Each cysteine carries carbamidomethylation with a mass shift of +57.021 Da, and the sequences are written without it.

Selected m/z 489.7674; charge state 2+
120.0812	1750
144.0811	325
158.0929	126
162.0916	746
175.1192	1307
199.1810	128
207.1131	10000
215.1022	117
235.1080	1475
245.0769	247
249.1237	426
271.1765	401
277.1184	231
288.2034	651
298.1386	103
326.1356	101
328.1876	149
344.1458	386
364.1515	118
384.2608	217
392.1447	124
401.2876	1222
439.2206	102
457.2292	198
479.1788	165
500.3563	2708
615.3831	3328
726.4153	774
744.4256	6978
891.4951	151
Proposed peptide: SFEDVLIR 0.99
Modified residues: none
Calculated monoisotopic mass: 977.5182 Da
Precursor mass error: +2.1 ppm
Share of listed intensity explained: 96%
Bonds covered: 7 of 7
Species: Homo sapiens
Measured neutral mass: 977.520 Da
Residues whose order the peaks leave open: none
Matched peaks:
175.12,y1
288.20,y2
401.29,y3
500.36,y4
615.38,y5
744.43,y6
891.50,y7
235.11,b2
364.15,b3
479.18,b4
158.09,y1-NH3
271.18,y2-NH3
384.26,y3-NH3
726.42,y6-H2O
207.11,a2
215.10,internal DV
245.08,internal ED
249.12,internal FE-CO
277.12,internal FE
326.14,internal EDV-H2O
328.19,internal DVL
344.15,internal EDV
392.14,internal FED
457.23,internal EDVL
120.08,immonium F

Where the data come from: This one is from Homo sapiens. Fragmentation method: HCD.